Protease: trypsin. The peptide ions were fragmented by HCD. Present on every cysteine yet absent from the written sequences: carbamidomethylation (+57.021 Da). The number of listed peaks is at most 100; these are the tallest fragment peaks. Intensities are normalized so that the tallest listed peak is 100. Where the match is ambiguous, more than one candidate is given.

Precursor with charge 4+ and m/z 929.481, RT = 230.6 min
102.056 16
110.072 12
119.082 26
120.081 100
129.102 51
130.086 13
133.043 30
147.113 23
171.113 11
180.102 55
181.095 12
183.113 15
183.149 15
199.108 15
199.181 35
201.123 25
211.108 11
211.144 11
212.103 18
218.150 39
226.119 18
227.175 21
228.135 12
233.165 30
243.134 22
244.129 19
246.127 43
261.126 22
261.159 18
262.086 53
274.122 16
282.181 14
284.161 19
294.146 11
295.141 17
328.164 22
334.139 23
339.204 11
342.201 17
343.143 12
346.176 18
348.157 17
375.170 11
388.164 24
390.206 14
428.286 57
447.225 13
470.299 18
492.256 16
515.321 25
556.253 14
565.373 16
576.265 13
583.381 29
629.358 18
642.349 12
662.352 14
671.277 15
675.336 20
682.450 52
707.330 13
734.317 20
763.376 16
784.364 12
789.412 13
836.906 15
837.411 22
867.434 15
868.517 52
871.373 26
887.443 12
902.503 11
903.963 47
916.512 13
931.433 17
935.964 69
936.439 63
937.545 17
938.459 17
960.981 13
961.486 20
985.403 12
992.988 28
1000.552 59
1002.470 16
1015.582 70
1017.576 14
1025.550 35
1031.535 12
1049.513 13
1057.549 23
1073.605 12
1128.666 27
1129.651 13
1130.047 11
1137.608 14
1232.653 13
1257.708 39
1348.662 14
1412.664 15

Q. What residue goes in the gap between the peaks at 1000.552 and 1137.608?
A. The step is 137.056; histidine (H) has residue mass 137.059 and matches it.

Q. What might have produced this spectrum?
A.
  LLDKLVGEFLEVTCINPTFICDHPQIM(ox)SPLAK, very high, 99%

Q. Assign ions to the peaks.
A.
m/z 102.056: immonium E
m/z 110.072: immonium H
m/z 120.081: immonium F
m/z 129.102: y1-18
m/z 130.086: y1-17
m/z 133.043: immonium C(cam)
m/z 147.113: y1
m/z 171.113: PT-28 internal
m/z 181.095: PT-18 internal
m/z 183.149: PL-28 internal
m/z 199.108: PT internal
m/z 199.181: a2
m/z 201.123: y2-17
m/z 211.144: PL internal
m/z 212.103: NP internal
m/z 218.150: y2
m/z 226.119: PQ internal
m/z 227.175: b2
m/z 228.135: IN internal
m/z 233.165: FL-28 internal
m/z 243.134: LE internal
m/z 244.129: DK internal
m/z 246.127: CI-28 internal
m/z 261.126: IM(ox) internal
m/z 261.159: FL internal
m/z 262.086: TC internal
m/z 274.122: CI internal
m/z 282.181: PLA internal
m/z 328.164: PTF-18 internal
m/z 334.139: GEF internal
m/z 339.204: PQI internal
m/z 342.201: b3
m/z 346.176: PTF internal
m/z 348.157: IM(ox)S internal
m/z 375.170: TCI internal
m/z 388.164: CIN internal
m/z 428.286: y4
m/z 447.225: GEFL internal
m/z 470.299: b4
m/z 515.321: y5
m/z 565.373: b5-18
m/z 583.381: b5
m/z 629.358: b11^2+
m/z 662.352: y6
m/z 682.450: b6
m/z 734.317: PTFICD internal
m/z 763.376: y13^2+
m/z 836.906: y14^2+
m/z 837.411: y14^2+ M+1
m/z 868.517: b8
m/z 887.443: y15^2+
m/z 903.963: y16-64^2+
m/z 935.964: y16^2+
m/z 960.981: y17-64^2+
m/z 961.486: y17-64^2+ M+1
m/z 992.988: y17^2+
m/z 1000.552: y9
m/z 1015.582: b9
m/z 1073.605: y10-64
m/z 1128.666: b10
m/z 1137.608: y10
m/z 1257.708: b11
m/z 1348.662: y12-64
m/z 1412.664: y12

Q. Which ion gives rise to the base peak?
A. The peak at m/z 120.081 is immonium F: the immonium ion of phenylalanine.

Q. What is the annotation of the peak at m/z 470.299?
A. Assignment for m/z 470.299: b4, i.e. the first 4 residues (LLDK), charge 1+.